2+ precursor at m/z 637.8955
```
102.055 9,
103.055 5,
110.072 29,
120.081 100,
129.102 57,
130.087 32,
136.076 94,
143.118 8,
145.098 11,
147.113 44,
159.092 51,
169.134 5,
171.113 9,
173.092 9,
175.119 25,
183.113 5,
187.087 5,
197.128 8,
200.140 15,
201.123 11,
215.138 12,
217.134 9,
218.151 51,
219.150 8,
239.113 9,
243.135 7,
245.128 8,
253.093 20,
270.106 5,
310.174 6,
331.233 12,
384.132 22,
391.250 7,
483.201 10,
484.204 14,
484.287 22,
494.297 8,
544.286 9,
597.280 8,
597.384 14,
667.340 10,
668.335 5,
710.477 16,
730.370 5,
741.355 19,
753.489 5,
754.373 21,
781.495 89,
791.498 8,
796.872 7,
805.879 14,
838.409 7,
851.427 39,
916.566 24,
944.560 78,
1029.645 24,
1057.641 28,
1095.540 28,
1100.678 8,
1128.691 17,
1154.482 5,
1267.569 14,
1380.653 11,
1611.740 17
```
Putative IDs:
#1 RVLDLLAYIAK | 0.99
Matched intensity: 49%; Cleavages seen: 5 of 10; Protein match: Glyceraldehyde-3-phosphate dehydrogenase (BJF96_g223, A0A2J8EG89); Position in protein: 323-333; Taxon: Verticillium dahliae
Peak assignments: 129.102 [y1-H2O] | 130.087 [y1-NH3] | 136.076 [imm(Y)] | 147.113 [y1] | 200.140 [y2-H2O] | 201.123 [y2-NH3] | 218.151 [y2] | 331.233 [y3] | 391.250 [b7++] | 484.287 [b4] | 494.297 [y4] | 781.495 [b7] | 791.498 [y7] | 916.566 [a8] | 944.560 [b8] | 1029.645 [a9] | 1057.641 [b9] | 1100.678 [y10-H2O] | 1128.691 [b10]

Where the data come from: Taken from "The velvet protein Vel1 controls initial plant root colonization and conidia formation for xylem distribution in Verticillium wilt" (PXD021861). The sample derives from Verticillium dahliae JR2. Sample details: strain: JR2; material: mycelium; medium: potato dextrose medium; time: 72 h growth; extract: GFP-Trap affinity pull-down. The peptides result from digestion with trypsin. Acquired on Q Exactive HF. Fragment m/z values are singly charged equivalents where a charge could be assigned, and as recorded otherwise.